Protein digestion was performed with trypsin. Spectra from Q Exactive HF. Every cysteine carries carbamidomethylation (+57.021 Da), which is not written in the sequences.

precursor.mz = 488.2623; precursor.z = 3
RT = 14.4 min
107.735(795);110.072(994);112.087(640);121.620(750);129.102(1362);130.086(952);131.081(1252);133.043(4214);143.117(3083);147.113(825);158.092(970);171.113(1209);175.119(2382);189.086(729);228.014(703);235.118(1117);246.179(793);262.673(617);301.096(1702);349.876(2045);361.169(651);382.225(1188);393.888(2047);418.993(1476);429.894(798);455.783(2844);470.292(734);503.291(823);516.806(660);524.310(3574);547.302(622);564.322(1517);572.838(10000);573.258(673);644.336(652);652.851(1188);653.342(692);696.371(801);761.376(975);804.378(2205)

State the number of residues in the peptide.
Residues: 13.

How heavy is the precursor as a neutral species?
Result 1461.765 Da; calc: (m/z − 1.00728) × 3.

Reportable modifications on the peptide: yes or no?
No, there is none to report.

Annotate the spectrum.
Imm-H 110.072; Imm-R-NH3 112.087; a(2) 131.081; Imm-C(cam) 133.043; int IG-CO 143.117; y(1)-NH3 158.092; int IG 171.113; y(1) 175.119; int PH 235.118; b(3)-H2O 301.096; y(10)+++ 382.225; y(8)++ 455.783; y(9)++ 524.310; int PHAQI 547.302; y(10)-NH3++ 564.322; y(10)++ 572.838; y(11)-NH3++ 644.336; y(11)++ 652.851; y(12)++ 696.371

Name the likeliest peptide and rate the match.
  ASCPHAQIGPLRR, 0.99